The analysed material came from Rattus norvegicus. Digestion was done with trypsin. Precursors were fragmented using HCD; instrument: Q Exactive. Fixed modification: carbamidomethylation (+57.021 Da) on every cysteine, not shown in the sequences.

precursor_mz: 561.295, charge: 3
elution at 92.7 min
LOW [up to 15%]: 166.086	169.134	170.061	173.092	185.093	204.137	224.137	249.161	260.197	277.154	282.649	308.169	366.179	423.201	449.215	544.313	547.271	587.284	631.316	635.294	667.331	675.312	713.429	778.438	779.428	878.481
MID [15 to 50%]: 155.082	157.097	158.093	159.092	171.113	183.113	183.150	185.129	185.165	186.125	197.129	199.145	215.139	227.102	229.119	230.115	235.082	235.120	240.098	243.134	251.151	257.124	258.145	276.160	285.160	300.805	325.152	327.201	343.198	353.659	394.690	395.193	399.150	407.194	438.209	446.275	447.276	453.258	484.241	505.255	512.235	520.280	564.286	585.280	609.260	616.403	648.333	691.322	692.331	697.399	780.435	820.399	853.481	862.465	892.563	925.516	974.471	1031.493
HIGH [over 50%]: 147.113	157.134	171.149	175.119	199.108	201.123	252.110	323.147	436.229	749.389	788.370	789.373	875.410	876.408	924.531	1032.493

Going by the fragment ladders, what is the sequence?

The 3+ precursor at m/z 561.295 corresponds to a neutral mass of 1680.863 Da.

y-ion ladder, read starting at the C-terminus, from H2O plus a proton (19.018):
y1 147.113: +128.095 = K
y2 276.160: +129.047 = E
y3 407.194: +131.034 = M
y4 520.280: +113.086 = L/I
y5 648.333: +128.053 = Q
y6 749.389: +101.056 = T
y7 862.465: +113.076 = L/I
Delta mass, final y ion to intact peptide (MH+): 819.41 = an unread stretch

Reading from the N-terminal end, the b series starts at a proton (1.007):
b2 252.110: +251.103 = tentatively H + N, order unknown
b3 323.147: +71.037 = A
b4 436.229: +113.082 = L/I
b5 564.286: +128.057 = Q
b7 820.399: +256.113 = perhaps Q + Q

Partial sequence: <251.103>ALQ<256.113>LTQLMEK. L stands for leucine or isoleucine, which have the same mass.

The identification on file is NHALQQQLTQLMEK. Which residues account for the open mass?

NH weighs 251.102, for the gap of 251.103.
QQ weighs 256.117, for the gap of 256.113.
Peptide mass: 1680.862 Da (calculated).

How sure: secure
Annotation:
m/z 147.113: y1
m/z 235.082: b2-NH3
m/z 252.110: b2
m/z 258.145: y2-H2O
m/z 276.160: y2
m/z 282.649: b5++
m/z 323.147: b3
m/z 343.198: internal QLT
m/z 407.194: y3
m/z 436.229: b4
m/z 520.280: y4
m/z 547.271: b5-NH3
m/z 564.286: b5
m/z 631.316: y5-NH3
m/z 648.333: y5
m/z 675.312: b6-NH3
m/z 749.389: y6
m/z 820.399: b7
m/z 862.465: y7